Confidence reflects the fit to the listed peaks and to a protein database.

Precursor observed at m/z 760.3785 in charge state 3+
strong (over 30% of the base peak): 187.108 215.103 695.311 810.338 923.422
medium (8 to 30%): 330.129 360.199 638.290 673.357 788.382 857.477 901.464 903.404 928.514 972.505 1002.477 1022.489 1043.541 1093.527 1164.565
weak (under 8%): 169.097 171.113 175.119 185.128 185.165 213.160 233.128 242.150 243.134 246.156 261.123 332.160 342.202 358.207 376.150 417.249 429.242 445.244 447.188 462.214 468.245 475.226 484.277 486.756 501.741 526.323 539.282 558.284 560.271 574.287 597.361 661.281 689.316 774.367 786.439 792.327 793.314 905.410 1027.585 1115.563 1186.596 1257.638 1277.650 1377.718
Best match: DVDPYALEVLAAVLN[Deamidated]GYDNAR
ID confidence: 99%
Chemical formula: C101H155N25O35
Explained intensity: 82%
Bonds covered: 17 of 20
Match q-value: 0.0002
Precursor neutral mass: 2278.114 Da
Matched peaks: 171.113 = internal AV; 175.119 = y1; 185.128 = internal AL; 185.165 = internal VL-CO; 187.108 = a2; 213.160 = internal VL; 215.103 = b2; 233.128 = internal PY-CO; 242.150 = internal AAV; 243.134 = internal LE; 246.156 = y2; 261.123 = internal PY; 330.129 = b3; 332.160 = internal PYA; 342.202 = internal LEV; 360.199 = y3; 376.150 = internal DPY; 445.244 = internal PYAL; 447.188 = internal DPYA; 462.214 = y8 2+; 475.226 = y4; 574.287 = internal PYALE; 638.290 = y5; 661.281 = b6; 673.357 = internal PYALEV; 695.311 = y6; 774.367 = b7; 792.327 = y7-H2O; 793.314 = y7-NH3; 810.338 = y7; 903.404 = b8; 905.410 = y8-H2O; 923.422 = y8; 1002.477 = b9; 1022.489 = y9; 1093.527 = y10; 1115.563 = b10; 1164.565 = y11; 1186.596 = b11; 1257.638 = b12; 1277.650 = y12

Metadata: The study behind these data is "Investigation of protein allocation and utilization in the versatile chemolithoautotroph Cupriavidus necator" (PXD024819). Organism(s): Cupriavidus necator H16. Sample details: strain: H16 (DSM 428); genome: GCA_000009285.2; material: whole cells; setting: chemostat steady state; medium: minimal medium, ammonium limitation (fructose carbon source); dilution rate: 0.25 per hour. For digestion, trypsin was used. Recorded with HCD fragmentation (instrument: Q Exactive HF).